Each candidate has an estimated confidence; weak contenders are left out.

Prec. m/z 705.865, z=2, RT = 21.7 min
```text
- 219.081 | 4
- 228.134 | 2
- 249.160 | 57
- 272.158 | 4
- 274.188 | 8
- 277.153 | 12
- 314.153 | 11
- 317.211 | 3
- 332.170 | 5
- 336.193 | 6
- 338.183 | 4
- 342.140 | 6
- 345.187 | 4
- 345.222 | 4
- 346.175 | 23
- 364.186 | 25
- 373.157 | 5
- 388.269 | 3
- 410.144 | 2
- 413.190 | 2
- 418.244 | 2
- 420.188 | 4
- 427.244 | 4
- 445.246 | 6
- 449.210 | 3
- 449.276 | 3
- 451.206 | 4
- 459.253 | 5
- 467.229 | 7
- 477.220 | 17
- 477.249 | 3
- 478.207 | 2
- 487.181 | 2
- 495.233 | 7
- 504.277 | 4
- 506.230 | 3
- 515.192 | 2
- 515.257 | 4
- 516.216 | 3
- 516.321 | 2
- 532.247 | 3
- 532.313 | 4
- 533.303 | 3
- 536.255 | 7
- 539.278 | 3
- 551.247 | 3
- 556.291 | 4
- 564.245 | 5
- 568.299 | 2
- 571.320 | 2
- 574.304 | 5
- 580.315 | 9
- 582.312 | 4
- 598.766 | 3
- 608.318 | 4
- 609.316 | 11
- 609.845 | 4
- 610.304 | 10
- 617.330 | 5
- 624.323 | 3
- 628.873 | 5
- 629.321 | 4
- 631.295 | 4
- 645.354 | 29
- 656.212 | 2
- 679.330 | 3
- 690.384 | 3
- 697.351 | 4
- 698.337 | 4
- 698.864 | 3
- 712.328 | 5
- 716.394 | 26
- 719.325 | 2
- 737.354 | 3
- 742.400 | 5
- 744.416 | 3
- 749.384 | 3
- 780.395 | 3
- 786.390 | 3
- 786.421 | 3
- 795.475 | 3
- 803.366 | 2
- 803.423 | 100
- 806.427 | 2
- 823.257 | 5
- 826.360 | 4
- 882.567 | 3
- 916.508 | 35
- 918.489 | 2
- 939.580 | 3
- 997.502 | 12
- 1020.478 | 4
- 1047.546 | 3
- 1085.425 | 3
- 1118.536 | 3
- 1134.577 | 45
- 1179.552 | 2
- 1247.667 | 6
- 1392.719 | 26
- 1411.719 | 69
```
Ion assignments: 803.423: y_7, 249.160: a_2, 1134.577: y_10, 916.508: y_8, 645.354: y_5, 716.394: y_6, 364.186: b_3, 346.175: b_3-H2O, 477.220: b_4-H2O, 277.153: b_2, 580.315: a_5, 274.188: y_2, 467.229: a_4, 495.233: b_4, 445.246: internal-LSML, 1247.667: y_11, 336.193: a_3, 697.351: precursor-NH3^2, 608.318: b_5, 272.158: internal-LSA, 219.081: internal-SM, 786.390: y_7-NH3, 1047.546: y_9, 516.321: y_4
Possible sequences:
#1 YLSMLSAEELVR: 0.99
PTMs: none
Molecular formula: C62H103N15O20S
Calculated mass: 1409.7225 Da
Matched intensity: 54%
Cleavages seen: 9 of 11
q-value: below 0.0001
From protein: Protein serine/threonine phosphatase (Amuc_0616, B2UPH6)
Location: 221-232
Organism: Akkermansia muciniphila
Neutral mass: 1409.715 Da
Order not fixed by the main ion series: E9-L10, V11-R12

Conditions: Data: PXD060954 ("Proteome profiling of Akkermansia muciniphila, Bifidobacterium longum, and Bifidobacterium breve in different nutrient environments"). The specimen is from Akkermansia muciniphila ATCC BAA-835. Sample details: strain: ATCC BAA-835; treatment: monoculture; medium: BHI base medium; material: cell pellet; time: 24 h. Protease used: trypsin. Measured on timsTOF Pro.